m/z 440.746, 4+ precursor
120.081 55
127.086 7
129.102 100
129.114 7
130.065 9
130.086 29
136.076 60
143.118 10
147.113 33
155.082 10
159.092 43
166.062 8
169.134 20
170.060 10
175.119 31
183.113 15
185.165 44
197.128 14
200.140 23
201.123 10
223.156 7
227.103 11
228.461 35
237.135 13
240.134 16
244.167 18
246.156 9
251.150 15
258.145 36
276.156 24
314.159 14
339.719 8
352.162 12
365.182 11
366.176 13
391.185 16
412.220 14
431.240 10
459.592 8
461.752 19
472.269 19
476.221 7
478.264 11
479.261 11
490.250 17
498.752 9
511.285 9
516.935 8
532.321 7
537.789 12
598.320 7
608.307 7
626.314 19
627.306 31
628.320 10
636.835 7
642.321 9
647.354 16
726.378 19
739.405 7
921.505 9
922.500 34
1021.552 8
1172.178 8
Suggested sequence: VLDGPEKVPVVHVDEK, confident
Elemental formula: C79H130N20O25
Bond coverage: 9 of 15
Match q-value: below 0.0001
Protein: Nuclear pore membrane glycoprotein 210 (NUP210, Q8TEM1)
Organism: Homo sapiens
Observed mass: 1758.955 Da
Residues whose order the peaks leave open: V1-D3, G4-K7, P9-V10
Fragment matches:
  147.113 y1
  276.156 y2
  391.185 y3
  490.250 y4
  627.306 y5
  314.159 y5²⁺
  726.378 y6
  922.500 y8
  461.752 y8²⁺
  511.285 y9²⁺
  478.264 y13³⁺
  739.405 b7
  129.102 y1-H2O
  130.086 y1-NH3
  258.145 y2-H2O
  185.165 a2
  352.162 internal HVD
  412.220 internal GPEK
  532.321 internal PVVHV
  647.354 internal PVVHVD

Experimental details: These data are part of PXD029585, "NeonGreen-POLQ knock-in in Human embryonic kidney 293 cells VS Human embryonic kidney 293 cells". Sample origin: Homo sapiens. Recorded for this sample: strain: HEK-293T; material: nuclear extract; extract: mNeonGreen-Trap immunoprecipitation. Digestion protease: trypsin. The mass spectrometer used was Orbitrap Exploris 480, with HCD as the fragmentation method.